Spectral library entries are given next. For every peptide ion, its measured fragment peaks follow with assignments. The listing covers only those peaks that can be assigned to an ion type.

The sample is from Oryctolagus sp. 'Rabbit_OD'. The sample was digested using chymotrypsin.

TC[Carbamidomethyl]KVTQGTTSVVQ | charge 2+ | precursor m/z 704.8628
101.072 / 0.091 immonium Q; 130.051 / 0.389 y_1-NH3+;
147.078 / 1.000 y_1+; 187.111 / 0.028 internal SV;
229.120 / 0.027 y_2-NH3+; 230.117 / 0.041 internal TQ;
246.147 / 0.587 y_2+; 262.088 / 0.129 b_2+;
287.137 / 0.030 internal TQG; 390.184 / 0.041 b_3+;
471.239 / 0.037 b_4-H2O+; 489.250 / 0.143 b_4+;
523.754 / 0.093 b_10-H2O++; 524.249 / 0.028 b_10-NH3++;
573.290 / 0.090 b_11-H2O++; 590.299 / 0.044 b_5+;
622.822 / 0.033 b_12-H2O++; 718.366 / 0.055 b_6+;
876.426 / 0.036 b_8+; 1046.498 / 0.036 b_10-H2O+;
1064.510 / 0.035 b_10+; 1145.570 / 0.084 b_11-H2O+;
1163.577 / 0.132 b_11+; 1262.654 / 0.117 b_12+
Chance of being right: 0.99